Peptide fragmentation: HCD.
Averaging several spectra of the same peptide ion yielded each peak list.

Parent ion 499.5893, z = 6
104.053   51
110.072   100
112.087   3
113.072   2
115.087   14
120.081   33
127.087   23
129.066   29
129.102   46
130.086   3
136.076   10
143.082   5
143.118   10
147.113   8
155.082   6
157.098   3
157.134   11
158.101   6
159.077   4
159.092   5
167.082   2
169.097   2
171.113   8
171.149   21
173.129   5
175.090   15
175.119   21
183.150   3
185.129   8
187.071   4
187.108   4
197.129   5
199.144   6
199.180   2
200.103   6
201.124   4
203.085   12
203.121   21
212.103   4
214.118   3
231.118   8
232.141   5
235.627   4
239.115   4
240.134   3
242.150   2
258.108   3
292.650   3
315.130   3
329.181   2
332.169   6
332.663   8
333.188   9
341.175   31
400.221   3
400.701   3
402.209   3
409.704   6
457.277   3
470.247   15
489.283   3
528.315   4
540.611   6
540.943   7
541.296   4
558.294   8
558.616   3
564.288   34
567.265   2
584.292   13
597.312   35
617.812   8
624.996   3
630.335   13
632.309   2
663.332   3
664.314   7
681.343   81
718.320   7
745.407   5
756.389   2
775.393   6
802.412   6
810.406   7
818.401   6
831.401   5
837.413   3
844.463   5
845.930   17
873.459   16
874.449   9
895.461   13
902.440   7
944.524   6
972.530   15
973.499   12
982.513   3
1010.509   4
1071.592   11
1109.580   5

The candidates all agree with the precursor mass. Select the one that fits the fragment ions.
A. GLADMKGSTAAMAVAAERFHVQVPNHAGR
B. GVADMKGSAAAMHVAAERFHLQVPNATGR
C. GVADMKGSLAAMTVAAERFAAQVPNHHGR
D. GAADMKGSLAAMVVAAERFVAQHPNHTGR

Answer: D
Totals of matched b and y ions: 5 for A, 4 for B, 4 for C and 25 for D.

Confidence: 99%
Peak identities: {"immonium M": 104.05, "immonium H": 110.07, "immonium R-17": 112.09, "internal AA-28": 115.09, "immonium F": 120.08, "b(2)": 129.07, "internal AA": 143.08, "internal VA-28": 143.12, "internal LA-28": 157.13, "internal TG": 159.08, "internal VA": 171.11, "internal VV-28": 171.15, "internal SL-28": 173.13, "internal AM-28": 175.09, "y(1)": 175.12, "internal LA": 185.13, "internal AD": 187.07, "internal VV": 199.14, "b(3)": 200.10, "internal SL": 201.12, "internal AM": 203.09, "internal MV-28": 203.12, "internal PN": 212.10, "internal MV": 231.12, "y(2)": 232.14, "y(4)(2+)": 235.63, "internal HT": 239.12, "internal VAA": 242.15, "internal AAD": 258.11, "y(5)(2+)": 292.65, "b(4)": 315.13, "internal GSLA": 329.18, "y(6)-18(2+)": 332.17, "y(6)-17(2+)": 332.66, "y(3)": 333.19, "y(6)(2+)": 341.18, "y(7)-18(2+)": 400.70, "y(7)(2+)": 409.70, "y(4)": 470.25, "y(14)(3+)": 540.61, "y(14)(3+) 13C": 540.94, "y(15)(3+)": 564.29, "y(5)-17": 567.27, "y(5)": 584.29, "y(16)(3+)": 597.31, "y(17)(3+)": 630.34, "y(6)-18": 663.33, "y(6)-17": 664.31, "y(6)": 681.34, "b(8)": 718.32, "y(14)(2+)": 810.41, "y(7)": 818.40, "b(9)": 831.40, "y(15)-17(2+)": 837.41, "y(15)(2+)": 845.93, "a(10)": 874.45, "y(16)(2+)": 895.46, "b(10)": 902.44, "y(18)(2+)": 1010.51}